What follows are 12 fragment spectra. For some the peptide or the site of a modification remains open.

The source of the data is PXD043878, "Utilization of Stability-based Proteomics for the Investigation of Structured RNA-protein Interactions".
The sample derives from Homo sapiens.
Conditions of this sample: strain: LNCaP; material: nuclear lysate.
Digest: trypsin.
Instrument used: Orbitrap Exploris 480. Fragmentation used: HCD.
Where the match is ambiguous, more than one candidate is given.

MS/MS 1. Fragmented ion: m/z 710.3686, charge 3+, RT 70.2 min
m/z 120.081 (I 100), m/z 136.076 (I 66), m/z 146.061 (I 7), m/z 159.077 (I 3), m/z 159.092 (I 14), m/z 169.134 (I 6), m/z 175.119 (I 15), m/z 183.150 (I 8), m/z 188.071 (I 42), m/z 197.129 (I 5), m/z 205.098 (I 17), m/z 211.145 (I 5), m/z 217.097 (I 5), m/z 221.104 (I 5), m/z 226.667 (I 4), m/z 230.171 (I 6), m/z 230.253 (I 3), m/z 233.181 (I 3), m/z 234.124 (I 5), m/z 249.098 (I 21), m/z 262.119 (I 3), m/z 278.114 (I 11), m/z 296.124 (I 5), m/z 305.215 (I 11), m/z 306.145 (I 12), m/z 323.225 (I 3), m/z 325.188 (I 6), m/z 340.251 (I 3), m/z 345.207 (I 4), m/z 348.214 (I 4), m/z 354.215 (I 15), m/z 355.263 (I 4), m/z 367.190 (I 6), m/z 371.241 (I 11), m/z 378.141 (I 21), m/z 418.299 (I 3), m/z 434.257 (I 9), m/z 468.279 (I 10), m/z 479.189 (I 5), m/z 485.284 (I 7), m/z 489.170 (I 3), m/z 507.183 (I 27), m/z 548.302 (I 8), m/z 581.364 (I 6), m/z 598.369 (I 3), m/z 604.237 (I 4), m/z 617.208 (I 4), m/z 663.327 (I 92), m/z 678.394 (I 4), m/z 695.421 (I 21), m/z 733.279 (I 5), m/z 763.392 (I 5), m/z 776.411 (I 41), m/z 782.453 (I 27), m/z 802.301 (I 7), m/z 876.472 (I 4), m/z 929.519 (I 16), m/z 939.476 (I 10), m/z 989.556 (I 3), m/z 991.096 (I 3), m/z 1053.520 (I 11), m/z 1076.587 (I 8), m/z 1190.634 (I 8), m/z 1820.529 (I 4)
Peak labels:
m/z 175.12: y1
m/z 371.24: y3
m/z 485.28: y4
m/z 598.37: y5
m/z 695.42: y6
m/z 348.21: y6 2+
m/z 782.45: y7
m/z 929.52: y8
m/z 1076.59: y9
m/z 1190.63: y10
m/z 434.26: b1
m/z 548.30: b2
m/z 663.33: b3
m/z 776.41: b4
m/z 939.48: b5
m/z 1053.52: b6
m/z 354.22: y3-NH3
m/z 678.39: y6-NH3
m/z 169.13: int(PV-CO)
m/z 183.15: int(PL-CO)
m/z 197.13: int(PV)
m/z 211.15: int(PL)
m/z 234.12: int(NF-CO)
m/z 262.12: int(NF)
m/z 278.11: int(YN)
m/z 325.19: int(PLN)
m/z 120.08: imm F
m/z 136.08: imm Y
m/z 305.22: cleaved tag
Top hit: (tmtpro)-ENDIYNFFSPLNPVR
Reliability: secure
Lower-ranked matches: none

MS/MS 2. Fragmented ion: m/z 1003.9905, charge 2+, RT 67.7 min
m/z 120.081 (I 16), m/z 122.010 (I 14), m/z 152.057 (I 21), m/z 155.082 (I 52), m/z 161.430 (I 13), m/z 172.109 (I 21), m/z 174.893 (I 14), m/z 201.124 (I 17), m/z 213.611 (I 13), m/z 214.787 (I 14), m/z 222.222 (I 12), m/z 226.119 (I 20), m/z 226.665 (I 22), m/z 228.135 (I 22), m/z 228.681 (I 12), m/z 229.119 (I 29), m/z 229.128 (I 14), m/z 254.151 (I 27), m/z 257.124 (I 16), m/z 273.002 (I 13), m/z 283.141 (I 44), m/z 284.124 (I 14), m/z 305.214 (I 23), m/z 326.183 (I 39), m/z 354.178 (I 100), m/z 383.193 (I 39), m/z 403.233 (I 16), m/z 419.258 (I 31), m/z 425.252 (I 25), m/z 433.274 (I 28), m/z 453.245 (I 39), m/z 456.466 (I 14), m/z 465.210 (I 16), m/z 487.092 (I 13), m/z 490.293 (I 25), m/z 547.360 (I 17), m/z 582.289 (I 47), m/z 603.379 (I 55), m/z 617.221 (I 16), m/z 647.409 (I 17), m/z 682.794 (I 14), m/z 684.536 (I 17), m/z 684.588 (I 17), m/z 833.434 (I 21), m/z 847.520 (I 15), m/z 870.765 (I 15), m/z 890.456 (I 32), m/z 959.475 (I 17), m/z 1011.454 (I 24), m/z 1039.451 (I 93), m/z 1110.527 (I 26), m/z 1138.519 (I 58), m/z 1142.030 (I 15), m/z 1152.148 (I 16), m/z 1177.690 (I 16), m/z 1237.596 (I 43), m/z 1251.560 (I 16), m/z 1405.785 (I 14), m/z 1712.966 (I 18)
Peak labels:
m/z 419.26: b1
m/z 490.29: b2
m/z 603.38: b3
m/z 833.43: b5
m/z 890.46: b6
m/z 1039.45: b7
m/z 1138.52: b8
m/z 1237.60: b9
m/z 1011.45: a7
m/z 1110.53: a8
m/z 226.12: int(PGA)
m/z 228.14: int(GAV)
m/z 254.15: int(VPG)
m/z 257.12: int(GAGA)
m/z 283.14: int(PGAG)
m/z 354.18: int(PGAGA)
m/z 453.25: int(PGAGAV)
m/z 305.21: cleaved tag
Top hit: (tmtpro)-NAIDDGC(mmts)VVPGAGAVEVA
Reliability: probable
Lower-ranked matches: none

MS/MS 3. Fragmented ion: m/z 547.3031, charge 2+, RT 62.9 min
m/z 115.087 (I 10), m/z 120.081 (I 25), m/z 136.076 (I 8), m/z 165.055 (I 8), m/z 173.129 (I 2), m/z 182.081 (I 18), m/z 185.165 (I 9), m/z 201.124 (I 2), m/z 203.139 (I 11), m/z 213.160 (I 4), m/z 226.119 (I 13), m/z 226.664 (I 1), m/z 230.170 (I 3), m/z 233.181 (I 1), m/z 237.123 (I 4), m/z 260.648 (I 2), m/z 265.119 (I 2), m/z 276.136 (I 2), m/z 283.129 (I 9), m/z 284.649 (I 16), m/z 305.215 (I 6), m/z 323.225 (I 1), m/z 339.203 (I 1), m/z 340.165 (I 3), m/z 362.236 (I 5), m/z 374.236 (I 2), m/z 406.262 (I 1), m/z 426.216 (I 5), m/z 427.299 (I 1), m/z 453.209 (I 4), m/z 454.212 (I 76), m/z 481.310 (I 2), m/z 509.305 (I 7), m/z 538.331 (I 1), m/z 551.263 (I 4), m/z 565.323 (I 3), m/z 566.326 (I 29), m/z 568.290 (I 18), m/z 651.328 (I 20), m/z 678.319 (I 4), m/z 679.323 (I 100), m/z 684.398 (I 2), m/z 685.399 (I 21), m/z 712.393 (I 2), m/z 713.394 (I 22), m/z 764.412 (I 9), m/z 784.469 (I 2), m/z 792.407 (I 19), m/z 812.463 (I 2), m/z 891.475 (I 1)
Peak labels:
m/z 203.14: y2
m/z 454.21: b1
m/z 551.26: b2
m/z 679.32: b3
m/z 792.41: b4
m/z 891.48: b5
m/z 426.22: a1
m/z 651.33: a3
m/z 764.41: a4
m/z 185.17: int(IV-CO)
m/z 213.16: int(IV)
m/z 226.12: int(PQ)
m/z 339.20: int(PQI)
m/z 305.22: cleaved tag
Top hit: (tmtpro)-C(mmts)PQIVIA
Reliability: probable
Lower-ranked matches: none

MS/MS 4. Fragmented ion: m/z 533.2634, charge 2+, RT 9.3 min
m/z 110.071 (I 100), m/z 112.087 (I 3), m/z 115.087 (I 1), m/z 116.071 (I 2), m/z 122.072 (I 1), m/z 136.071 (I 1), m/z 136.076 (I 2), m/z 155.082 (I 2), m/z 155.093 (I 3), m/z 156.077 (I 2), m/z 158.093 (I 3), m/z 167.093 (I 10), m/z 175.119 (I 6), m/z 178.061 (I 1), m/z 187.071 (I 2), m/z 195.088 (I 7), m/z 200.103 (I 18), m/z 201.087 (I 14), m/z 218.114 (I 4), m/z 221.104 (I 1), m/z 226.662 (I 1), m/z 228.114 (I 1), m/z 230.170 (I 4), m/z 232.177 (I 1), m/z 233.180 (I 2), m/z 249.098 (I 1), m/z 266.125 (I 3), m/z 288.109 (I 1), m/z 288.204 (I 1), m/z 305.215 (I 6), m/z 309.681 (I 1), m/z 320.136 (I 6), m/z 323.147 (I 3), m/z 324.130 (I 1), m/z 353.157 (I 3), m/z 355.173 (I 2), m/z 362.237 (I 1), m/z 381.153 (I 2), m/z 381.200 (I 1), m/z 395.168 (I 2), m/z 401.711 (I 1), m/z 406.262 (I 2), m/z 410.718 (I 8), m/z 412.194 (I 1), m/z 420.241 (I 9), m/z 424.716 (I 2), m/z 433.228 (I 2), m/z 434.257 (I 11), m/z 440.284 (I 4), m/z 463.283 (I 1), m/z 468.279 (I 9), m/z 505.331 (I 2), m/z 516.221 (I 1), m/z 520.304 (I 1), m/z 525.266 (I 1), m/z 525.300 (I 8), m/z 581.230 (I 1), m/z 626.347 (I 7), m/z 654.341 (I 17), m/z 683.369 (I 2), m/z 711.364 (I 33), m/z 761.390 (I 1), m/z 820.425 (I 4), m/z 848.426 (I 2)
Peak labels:
m/z 218.11: y2
m/z 355.17: y3
m/z 412.19: y4
m/z 468.28: b1
m/z 525.30: b2
m/z 654.34: b3
m/z 711.36: b4
m/z 848.43: b5
m/z 424.72: b5 2+
m/z 200.10: y2-H2O
m/z 201.09: y2-NH3
m/z 395.17: y4-NH3
m/z 581.23: y6-NH3
m/z 440.28: a1
m/z 626.35: a3
m/z 683.37: a4
m/z 820.43: a5
m/z 167.09: int(GH-CO)
m/z 187.07: int(GE)
m/z 195.09: int(GH)
m/z 266.13: int(HQ)
m/z 323.15: int(GHQ)
m/z 324.13: int(EGH)
m/z 381.15: int(GEGH)
m/z 110.07: imm H
m/z 136.08: imm Y
m/z 305.22: cleaved tag
Top hit: (tmtpro)-YGEGHQA
Reliability: probable
Lower-ranked matches: none

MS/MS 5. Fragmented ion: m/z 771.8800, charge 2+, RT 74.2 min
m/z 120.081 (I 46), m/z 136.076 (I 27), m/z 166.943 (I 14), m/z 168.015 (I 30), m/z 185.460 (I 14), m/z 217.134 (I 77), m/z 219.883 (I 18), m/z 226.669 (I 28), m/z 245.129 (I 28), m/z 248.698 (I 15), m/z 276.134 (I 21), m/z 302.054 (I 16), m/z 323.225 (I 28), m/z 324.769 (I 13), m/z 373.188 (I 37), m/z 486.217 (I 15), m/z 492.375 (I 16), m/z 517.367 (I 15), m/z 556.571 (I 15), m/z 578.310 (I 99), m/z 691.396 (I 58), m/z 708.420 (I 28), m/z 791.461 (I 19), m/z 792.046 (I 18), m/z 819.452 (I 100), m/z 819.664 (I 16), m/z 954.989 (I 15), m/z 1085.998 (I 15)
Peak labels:
m/z 168.02: y1
m/z 578.31: b3
m/z 691.40: b4
m/z 819.45: b5
m/z 791.46: a5
m/z 373.19: int(PFQ)
m/z 120.08: imm F
Top hit: (tmtpro)-GSELQLPFQAC(mmts)
Reliability: uncertain
Lower-ranked matches: none

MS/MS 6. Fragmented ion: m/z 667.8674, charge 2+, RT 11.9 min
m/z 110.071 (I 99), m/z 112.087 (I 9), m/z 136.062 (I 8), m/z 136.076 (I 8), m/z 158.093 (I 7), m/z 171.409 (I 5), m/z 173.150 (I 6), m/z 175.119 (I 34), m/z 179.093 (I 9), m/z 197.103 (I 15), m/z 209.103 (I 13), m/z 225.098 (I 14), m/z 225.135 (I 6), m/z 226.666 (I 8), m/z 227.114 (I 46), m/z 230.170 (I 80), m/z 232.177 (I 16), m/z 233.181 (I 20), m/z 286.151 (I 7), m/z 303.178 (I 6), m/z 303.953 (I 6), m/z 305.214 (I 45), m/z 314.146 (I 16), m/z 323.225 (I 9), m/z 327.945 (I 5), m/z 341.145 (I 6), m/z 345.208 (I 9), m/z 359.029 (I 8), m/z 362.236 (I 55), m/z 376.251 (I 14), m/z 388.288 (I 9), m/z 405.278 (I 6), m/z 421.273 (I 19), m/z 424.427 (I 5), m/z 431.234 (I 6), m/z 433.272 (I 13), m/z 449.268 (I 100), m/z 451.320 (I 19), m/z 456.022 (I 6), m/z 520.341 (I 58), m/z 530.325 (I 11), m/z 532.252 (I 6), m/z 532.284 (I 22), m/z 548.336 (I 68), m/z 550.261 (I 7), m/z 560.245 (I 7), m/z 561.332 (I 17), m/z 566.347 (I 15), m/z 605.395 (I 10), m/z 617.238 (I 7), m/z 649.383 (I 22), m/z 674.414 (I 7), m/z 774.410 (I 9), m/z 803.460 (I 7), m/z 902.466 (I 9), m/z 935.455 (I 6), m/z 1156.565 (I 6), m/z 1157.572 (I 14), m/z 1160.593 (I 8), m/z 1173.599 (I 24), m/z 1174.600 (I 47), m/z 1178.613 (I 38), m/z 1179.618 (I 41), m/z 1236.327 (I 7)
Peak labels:
m/z 175.12: y1
m/z 303.18: y2
m/z 431.23: y3
m/z 532.28: y4
m/z 774.41: y6
m/z 902.47: y7
m/z 433.27: b1
m/z 561.33: b2
m/z 674.41: b3
m/z 803.46: b4
m/z 158.09: y1-NH3
m/z 286.15: y2-NH3
m/z 405.28: a1
m/z 112.09: imm R-NH3
m/z 305.21: cleaved tag
Top hit: (tmtpro)-QQIETQQR
Reliability: probable
Lower-ranked matches: none

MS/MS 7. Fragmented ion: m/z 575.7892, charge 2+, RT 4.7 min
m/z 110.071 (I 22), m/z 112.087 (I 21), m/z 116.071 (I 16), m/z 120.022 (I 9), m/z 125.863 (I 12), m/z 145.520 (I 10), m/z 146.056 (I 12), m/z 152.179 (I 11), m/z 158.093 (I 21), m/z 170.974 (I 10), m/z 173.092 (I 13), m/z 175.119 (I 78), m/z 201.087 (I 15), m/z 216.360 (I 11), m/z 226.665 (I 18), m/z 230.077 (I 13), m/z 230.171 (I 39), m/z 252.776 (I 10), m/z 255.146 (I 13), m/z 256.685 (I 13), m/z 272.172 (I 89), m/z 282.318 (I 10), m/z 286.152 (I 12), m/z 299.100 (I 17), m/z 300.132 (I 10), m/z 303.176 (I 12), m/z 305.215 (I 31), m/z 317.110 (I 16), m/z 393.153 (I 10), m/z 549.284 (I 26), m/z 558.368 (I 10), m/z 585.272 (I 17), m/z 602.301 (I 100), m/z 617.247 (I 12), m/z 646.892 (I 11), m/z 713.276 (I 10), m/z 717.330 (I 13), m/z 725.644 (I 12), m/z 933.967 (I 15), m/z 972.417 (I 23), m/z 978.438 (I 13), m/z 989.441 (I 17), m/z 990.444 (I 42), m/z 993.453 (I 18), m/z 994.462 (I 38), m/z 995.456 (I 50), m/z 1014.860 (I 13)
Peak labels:
m/z 175.12: y1
m/z 303.18: y2
m/z 602.30: y5
m/z 717.33: y6
m/z 549.28: b2
m/z 158.09: y1-NH3
m/z 286.15: y2-NH3
m/z 585.27: y5-NH3
m/z 300.13: int(QGN)
m/z 112.09: imm R-NH3
m/z 305.22: cleaved tag
Top hit: (tmtpro)-EDQGNQR
Reliability: probable
Lower-ranked matches: none

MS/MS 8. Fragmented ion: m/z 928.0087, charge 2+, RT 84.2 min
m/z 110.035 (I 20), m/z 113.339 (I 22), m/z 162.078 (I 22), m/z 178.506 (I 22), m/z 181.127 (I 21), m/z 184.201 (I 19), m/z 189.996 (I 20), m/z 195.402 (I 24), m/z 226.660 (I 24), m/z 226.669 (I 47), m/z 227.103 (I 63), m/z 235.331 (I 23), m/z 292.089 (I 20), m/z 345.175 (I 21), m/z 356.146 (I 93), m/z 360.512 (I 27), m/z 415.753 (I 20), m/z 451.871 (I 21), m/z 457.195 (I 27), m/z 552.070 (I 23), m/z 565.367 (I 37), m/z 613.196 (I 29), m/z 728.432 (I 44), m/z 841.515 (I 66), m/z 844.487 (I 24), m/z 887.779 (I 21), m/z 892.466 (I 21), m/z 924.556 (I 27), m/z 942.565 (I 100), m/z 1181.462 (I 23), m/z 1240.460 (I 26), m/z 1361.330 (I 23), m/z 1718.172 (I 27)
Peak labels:
m/z 565.37: b2
m/z 728.43: b3
m/z 841.52: b4
m/z 942.57: b5
m/z 924.56: b5-H2O
m/z 356.15: int(PEE)
m/z 457.20: int(TPEE)
Top hit: (tmtpro)-FIYITPEELAAVAN
Reliability: favoured
Lower-ranked matches: none

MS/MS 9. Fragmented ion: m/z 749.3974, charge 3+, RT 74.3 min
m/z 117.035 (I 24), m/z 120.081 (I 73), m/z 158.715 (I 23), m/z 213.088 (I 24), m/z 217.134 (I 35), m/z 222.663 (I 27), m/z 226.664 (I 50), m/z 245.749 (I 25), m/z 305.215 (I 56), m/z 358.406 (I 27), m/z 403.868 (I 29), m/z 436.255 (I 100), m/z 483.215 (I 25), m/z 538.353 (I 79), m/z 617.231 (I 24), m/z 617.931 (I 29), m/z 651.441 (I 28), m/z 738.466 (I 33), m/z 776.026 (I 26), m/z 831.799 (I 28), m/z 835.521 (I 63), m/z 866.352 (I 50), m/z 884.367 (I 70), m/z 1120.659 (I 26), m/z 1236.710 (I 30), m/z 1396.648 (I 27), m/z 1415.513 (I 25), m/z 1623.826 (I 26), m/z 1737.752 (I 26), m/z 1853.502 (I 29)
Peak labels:
m/z 538.35: y2
m/z 651.44: y3
m/z 738.47: y4
m/z 835.52: y5
m/z 436.26: b1
m/z 884.37: b5
m/z 866.35: b5-H2O
m/z 213.09: int(PD)
m/z 120.08: imm F
m/z 305.22: cleaved tag
Top hit: (tmtpro)-MPDC(mmts)SVALPFPSISK(tmtpro)
Reliability: probable
Lower-ranked matches: none

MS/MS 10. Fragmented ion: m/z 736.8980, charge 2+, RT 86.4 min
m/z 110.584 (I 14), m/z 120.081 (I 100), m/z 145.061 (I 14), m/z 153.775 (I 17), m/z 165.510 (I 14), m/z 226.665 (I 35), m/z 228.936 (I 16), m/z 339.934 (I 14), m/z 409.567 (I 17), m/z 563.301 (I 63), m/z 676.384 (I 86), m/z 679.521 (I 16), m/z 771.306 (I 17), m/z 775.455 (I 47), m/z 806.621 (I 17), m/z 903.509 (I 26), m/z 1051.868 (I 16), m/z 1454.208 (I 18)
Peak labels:
m/z 563.30: b2
m/z 676.38: b3
m/z 775.46: b4
m/z 903.51: b5
m/z 145.06: int(SG)
m/z 120.08: imm F
Top hit: (tmtpro)-EEIVQFFSGL
Reliability: favoured
Lower-ranked matches: none

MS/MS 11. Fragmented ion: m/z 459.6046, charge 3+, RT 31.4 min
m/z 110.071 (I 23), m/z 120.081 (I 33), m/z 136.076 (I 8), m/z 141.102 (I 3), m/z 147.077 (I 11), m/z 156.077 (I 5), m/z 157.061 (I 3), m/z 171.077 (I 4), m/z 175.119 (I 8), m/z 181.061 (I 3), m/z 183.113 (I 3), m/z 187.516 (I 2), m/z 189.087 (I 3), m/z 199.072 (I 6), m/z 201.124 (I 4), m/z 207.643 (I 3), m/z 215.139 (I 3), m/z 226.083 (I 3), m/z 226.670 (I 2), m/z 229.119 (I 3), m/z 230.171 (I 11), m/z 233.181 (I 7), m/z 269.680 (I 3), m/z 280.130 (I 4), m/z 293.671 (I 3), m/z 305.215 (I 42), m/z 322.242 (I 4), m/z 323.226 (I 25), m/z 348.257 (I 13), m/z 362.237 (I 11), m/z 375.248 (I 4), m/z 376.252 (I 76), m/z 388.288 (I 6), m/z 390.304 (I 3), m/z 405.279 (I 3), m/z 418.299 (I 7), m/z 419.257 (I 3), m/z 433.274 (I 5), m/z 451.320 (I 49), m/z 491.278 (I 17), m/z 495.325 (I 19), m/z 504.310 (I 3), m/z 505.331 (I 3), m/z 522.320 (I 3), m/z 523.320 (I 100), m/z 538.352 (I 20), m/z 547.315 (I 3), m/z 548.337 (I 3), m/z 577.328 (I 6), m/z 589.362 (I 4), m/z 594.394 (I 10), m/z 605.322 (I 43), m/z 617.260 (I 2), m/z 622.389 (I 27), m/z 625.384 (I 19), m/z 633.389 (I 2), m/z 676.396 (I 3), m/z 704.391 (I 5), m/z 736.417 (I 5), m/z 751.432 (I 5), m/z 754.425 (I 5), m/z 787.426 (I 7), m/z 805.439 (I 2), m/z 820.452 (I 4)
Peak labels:
m/z 451.32: y1
m/z 538.35: y2
m/z 269.68: y2 2+
m/z 625.38: y3
m/z 754.43: y4
m/z 376.25: b1
m/z 523.32: b2
m/z 622.39: b3
m/z 751.43: b4
m/z 736.42: y4-H2O
m/z 820.45: b5-H2O
m/z 348.26: a1
m/z 495.33: a2
m/z 594.39: a3
m/z 201.12: int(VE-CO)
m/z 229.12: int(VE)
m/z 120.08: imm F
m/z 305.22: cleaved tag
Top hit: (tmtpro)-AFVESSK(tmtpro) selected as M+1
Reliability: secure
Lower-ranked matches: none

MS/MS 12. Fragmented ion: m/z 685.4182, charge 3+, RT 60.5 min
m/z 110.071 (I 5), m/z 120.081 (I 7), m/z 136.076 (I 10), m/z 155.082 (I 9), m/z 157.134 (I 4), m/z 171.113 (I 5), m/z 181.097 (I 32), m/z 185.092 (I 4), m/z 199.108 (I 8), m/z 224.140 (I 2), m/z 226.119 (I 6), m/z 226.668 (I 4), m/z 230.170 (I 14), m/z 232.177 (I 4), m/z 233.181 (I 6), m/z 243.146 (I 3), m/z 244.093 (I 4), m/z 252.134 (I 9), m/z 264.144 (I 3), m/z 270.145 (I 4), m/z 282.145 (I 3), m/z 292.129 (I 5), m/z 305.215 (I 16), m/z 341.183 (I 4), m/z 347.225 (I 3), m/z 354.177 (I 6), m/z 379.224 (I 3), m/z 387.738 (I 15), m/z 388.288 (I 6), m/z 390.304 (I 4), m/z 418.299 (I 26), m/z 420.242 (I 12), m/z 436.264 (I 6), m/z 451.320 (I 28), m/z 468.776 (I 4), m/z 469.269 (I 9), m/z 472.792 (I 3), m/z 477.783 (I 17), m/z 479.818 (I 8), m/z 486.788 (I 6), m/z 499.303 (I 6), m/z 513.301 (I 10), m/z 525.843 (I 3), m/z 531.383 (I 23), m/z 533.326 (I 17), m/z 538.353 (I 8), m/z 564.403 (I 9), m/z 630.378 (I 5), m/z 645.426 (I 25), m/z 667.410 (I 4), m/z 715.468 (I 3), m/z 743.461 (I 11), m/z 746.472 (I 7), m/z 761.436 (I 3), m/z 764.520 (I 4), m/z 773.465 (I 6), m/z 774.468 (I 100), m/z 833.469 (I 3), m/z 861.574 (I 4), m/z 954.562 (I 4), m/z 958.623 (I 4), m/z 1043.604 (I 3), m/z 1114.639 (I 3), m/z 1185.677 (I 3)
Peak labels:
m/z 451.32: y1
m/z 564.40: y2
m/z 764.52: y4
m/z 861.57: y5
m/z 958.62: y6
m/z 479.82: y6 2+
m/z 420.24: b1
m/z 533.33: b2
m/z 630.38: b3
m/z 743.46: b4
m/z 715.47: a4
m/z 305.22: cleaved tag
Top hit: (tmtpro)-DIPLPGAQPPSILK(tmtpro)
Reliability: secure
Lower-ranked matches: none